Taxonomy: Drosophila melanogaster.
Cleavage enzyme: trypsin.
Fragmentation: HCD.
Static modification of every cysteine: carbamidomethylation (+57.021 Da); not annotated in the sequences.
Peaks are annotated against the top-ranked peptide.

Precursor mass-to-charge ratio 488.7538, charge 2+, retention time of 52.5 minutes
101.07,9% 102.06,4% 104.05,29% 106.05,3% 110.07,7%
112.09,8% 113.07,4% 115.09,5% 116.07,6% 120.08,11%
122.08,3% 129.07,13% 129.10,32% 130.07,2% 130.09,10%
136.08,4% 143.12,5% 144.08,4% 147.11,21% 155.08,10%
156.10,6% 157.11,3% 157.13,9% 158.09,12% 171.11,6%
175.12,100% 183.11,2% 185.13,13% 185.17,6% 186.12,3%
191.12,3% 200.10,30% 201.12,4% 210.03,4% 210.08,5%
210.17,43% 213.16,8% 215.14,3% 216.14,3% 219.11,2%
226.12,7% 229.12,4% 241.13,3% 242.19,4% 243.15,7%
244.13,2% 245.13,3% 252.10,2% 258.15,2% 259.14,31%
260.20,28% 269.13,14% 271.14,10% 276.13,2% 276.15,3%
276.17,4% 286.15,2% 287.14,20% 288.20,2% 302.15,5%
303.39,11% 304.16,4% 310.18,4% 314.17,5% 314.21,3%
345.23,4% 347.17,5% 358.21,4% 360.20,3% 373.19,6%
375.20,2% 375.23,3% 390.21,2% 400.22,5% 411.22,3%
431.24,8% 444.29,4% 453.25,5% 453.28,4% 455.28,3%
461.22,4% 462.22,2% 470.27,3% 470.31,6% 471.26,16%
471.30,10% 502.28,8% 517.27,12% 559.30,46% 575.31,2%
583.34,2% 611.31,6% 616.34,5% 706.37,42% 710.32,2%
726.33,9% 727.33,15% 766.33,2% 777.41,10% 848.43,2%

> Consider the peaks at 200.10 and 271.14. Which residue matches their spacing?
Gap of 71.04 observed, consistent with residue mass 71.04 for alanine (A).

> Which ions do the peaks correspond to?
175.12 (y1) | 360.20 (y3) | 431.24 (y4) | 502.28 (y5) | 559.30 (y6) | 706.37 (y7) | 777.41 (y8) | 129.07 (b2) | 200.10 (b3) | 271.14 (b4) | 157.11 (y1-H2O) | 158.09 (y1-NH3) | 286.15 (y2-NH3) | 101.07 (a2) | 243.15 (a4) | 276.13 (int(AFG)) | 347.17 (int(GAAF)) | 112.09 (R-NH3 immonium) | 120.08 (F immonium)

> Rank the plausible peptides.
AGAAFGAAGQR 0.99